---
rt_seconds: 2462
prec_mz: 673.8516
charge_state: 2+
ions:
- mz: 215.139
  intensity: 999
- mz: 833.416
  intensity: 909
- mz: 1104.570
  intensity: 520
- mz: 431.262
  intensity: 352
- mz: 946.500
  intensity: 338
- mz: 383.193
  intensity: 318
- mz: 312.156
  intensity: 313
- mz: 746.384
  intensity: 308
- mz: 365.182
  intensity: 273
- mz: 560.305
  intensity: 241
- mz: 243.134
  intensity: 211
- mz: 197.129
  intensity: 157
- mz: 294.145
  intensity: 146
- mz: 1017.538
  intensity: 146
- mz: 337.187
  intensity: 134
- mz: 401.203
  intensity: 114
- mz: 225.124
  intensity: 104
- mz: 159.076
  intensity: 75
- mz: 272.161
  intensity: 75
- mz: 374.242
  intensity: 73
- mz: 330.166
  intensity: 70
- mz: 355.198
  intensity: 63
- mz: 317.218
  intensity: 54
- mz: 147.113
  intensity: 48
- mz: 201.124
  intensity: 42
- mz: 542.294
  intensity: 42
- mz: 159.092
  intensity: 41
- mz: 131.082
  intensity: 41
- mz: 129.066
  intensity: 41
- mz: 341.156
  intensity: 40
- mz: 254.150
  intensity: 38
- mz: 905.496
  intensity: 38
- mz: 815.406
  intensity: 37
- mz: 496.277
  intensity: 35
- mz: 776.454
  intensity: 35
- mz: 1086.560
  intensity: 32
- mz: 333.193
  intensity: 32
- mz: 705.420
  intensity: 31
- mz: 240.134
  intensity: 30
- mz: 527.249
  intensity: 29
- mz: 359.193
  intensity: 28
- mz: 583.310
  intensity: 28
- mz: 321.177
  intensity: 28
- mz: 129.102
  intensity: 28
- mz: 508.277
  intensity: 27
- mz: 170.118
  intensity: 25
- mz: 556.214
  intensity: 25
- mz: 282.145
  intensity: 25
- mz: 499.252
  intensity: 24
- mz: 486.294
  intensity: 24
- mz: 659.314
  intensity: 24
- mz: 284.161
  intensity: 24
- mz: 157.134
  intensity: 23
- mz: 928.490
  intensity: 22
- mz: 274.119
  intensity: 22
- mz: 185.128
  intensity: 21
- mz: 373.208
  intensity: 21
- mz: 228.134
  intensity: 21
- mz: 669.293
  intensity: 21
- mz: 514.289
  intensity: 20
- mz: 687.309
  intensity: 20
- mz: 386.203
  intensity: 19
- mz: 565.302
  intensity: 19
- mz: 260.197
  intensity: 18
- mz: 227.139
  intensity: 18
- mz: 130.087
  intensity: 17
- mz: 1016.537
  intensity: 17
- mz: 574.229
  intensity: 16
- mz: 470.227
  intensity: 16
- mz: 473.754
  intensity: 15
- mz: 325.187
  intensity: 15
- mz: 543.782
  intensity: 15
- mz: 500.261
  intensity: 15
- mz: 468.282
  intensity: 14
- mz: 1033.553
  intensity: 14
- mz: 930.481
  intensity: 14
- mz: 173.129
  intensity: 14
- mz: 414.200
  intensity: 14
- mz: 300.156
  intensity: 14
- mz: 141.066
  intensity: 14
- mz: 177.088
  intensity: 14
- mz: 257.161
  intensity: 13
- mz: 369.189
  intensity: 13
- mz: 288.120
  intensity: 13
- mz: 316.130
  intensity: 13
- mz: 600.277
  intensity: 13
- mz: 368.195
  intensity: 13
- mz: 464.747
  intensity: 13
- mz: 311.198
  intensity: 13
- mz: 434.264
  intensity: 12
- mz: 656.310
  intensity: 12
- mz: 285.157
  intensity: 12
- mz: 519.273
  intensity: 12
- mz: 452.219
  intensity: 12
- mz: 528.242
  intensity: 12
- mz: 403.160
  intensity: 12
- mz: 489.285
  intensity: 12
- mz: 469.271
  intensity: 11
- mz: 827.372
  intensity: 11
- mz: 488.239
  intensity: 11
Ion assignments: 147.11 is y_1 +K, 260.20 is y_2 +L, 317.22 is y_3 +G, 374.24 is y_4 +G, 431.26 is y_5 +G, 560.31 is y_6 +E, 746.38 is y_7 +W, 833.42 is y_8 +S, 946.50 is y_9 +L, 473.75 is y_9²⁺, 1017.54 is y_10 +A, 1104.57 is y_11 +S, 243.13 is b_2 +EI, 330.17 is b_3 +S, 401.20 is b_4 +A, 514.29 is b_5 +L, 129.10 is y_1-H2O, 130.09 is y_1-NH3, 542.29 is y_6-H2O, 365.18 is y_7-NH3²⁺, 815.41 is y_8-H2O, 928.49 is y_9-H2O, 464.75 is y_9-H2O²⁺, 1086.56 is y_11-H2O, 543.78 is y_11-H2O²⁺, 225.12 is b_2-H2O, 312.16 is b_3-H2O, 383.19 is b_4-H2O, 496.28 is b_5-H2O, 583.31 is b_6-H2O, 215.14 is a_2, 373.21 is a_4, 486.29 is a_5, 131.08 is int SA-CO, 141.07 is int SA-H2O, 157.13 is int AL-CO, 159.08 is int SA, 173.13 is int IS-CO, 185.13 is int AL, 201.12 is int IS, 228.13 is int GGL, 254.15 is int ISA-H2O, 272.16 is int ISA, 274.12 is int SW, 285.16 is int GGGL, 316.13 is int WE, 359.19 is int SALS, 403.16 is int SWE, 159.09 is Imm-W
Call: EISALSWEGGGLK
How sure: 0.99
PTMs: none; Bond coverage: 11 of 12; Observed mass: 1345.689 Da

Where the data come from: Sample details: run type: standard. Fragmented using HCD. The peptides are synthetic standards.